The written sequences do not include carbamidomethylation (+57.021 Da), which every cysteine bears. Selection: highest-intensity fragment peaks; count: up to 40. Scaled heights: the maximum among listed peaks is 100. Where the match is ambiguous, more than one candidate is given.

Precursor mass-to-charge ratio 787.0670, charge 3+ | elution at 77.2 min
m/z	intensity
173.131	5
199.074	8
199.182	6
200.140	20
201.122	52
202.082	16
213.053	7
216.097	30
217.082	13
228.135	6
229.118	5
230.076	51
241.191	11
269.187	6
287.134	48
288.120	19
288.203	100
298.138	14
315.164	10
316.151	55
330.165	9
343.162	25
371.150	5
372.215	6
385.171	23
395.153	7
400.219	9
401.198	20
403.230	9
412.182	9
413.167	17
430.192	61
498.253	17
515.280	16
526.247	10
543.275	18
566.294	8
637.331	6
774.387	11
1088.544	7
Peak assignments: 173.131: a2; 200.140: internal-NI-CO; 201.122: b2; 202.082: internal-SN; 216.097: internal-SQ; 217.082: internal-SE; 228.135: internal-NI; 229.118: internal-LD; 230.076: internal-DN; 287.134: internal-SQA; 288.203: y2; 298.138: b3-H2O; 315.164: internal-NIS; 316.151: b3; 330.165: internal-LSE; 343.162: internal-LDN; 400.219: internal-ISQA; 403.230: y3; 412.182: b4-H2O; 413.167: b4-NH3; 430.192: b4; 515.280: a5; 526.247: b5-NH3; 543.275: b5; 566.294: y4; 637.331: y5; 774.387: y6; 1088.544: y9
Candidate: SLDNISQALSELSNLHAYN(deam)LR
Certainty: 0.99
Elemental formula: C101H163N29O36

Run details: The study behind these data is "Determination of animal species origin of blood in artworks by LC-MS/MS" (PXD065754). The protein sample was treated with trypsin for digestion. Which instrument? timsTOF HT.